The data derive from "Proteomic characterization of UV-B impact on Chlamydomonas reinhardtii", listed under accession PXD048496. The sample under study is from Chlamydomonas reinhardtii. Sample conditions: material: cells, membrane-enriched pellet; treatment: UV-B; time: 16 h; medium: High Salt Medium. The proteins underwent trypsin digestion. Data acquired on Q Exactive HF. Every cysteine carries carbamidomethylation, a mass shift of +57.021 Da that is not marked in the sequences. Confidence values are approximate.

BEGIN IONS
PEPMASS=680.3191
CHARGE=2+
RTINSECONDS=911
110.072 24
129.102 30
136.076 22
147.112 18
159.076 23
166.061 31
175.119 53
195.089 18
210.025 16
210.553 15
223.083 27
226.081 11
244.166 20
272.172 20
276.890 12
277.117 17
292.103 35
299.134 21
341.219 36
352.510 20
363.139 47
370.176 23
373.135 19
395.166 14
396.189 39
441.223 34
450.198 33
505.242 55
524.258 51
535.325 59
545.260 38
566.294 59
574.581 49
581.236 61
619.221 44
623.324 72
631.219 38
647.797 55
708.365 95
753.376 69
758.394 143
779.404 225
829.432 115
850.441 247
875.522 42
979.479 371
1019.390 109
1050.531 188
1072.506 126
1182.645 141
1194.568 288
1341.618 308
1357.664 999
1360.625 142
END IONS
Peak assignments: 175.12: y1; 566.29: y4; 708.37: y6; 779.40: y7; 850.44: y8; 979.48: y9; 1050.53: y10; 1194.57: y12; 166.06: b1; 223.08: b2; 581.24: b6; 450.20: y3-NH3; 292.10: b3-H2O; 363.14: b4-H2O; 195.09: a2; 110.07: immonium H; 136.08: immonium Y
Proposed peptide: [Formyl]-HGSAEAAAAVYER
Certainty: highly likely, 90%
PTMs: formylation on the N-terminus
Molecular formula: C57H86N18O21
Theoretical neutral mass: 1358.6215 Da
Precursor error: +1.6 ppm
Bond coverage: 9 of 12
Protein: Suppressor of forked domain-containing protein (CHLRE_16g670300v5, A0A2K3CUA0)
Residues: 100-112
Taxon: Chlamydomonas reinhardtii
Neutral mass: 1358.624 Da